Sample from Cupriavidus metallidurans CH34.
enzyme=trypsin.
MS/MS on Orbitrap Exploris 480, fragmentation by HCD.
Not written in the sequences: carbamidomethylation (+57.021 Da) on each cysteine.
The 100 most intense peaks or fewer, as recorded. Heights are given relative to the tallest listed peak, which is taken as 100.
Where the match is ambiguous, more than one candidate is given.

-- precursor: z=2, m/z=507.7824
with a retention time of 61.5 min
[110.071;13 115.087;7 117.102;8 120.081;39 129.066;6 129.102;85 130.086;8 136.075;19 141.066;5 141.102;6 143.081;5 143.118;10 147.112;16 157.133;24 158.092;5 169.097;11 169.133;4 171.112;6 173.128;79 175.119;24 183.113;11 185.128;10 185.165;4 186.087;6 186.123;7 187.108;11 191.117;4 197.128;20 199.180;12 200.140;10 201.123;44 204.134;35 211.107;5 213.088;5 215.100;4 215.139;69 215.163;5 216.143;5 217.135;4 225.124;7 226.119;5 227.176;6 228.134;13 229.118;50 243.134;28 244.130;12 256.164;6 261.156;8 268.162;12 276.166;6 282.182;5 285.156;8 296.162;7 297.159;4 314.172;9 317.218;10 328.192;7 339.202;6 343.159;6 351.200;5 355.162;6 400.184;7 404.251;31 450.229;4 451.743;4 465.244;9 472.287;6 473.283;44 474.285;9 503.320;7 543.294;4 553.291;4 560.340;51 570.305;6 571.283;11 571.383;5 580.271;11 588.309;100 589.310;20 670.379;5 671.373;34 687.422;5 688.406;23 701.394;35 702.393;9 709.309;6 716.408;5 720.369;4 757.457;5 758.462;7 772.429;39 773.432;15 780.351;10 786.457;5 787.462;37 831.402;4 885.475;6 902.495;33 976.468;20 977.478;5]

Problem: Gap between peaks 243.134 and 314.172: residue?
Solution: It works out to 71.038, which fits alanine (A) (residue mass 71.037).

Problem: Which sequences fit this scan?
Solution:
  ELALN(deam)GAGLR (99%)

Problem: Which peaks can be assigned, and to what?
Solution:
y(1)-NH3+: 158.092
y(1)+: 175.119
int. GAG: 186.087
a(2)+: 215.139
a(2)+ 13C: 216.143
b(2)-H2O+: 225.124
b(2)+: 243.134
b(3)-H2O+: 296.162
b(3)+: 314.172
y(7)++: 351.200
y(5)+: 473.283
y(5)+ 13C: 474.285
y(6)-NH3+: 571.283
y(6)+: 588.309
y(6)+ 13C: 589.310
y(7)+: 701.394
y(7)+ 13C: 702.393
y(8)+: 772.429
y(8)+ 13C: 773.432

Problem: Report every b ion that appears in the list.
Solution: b2 and b3.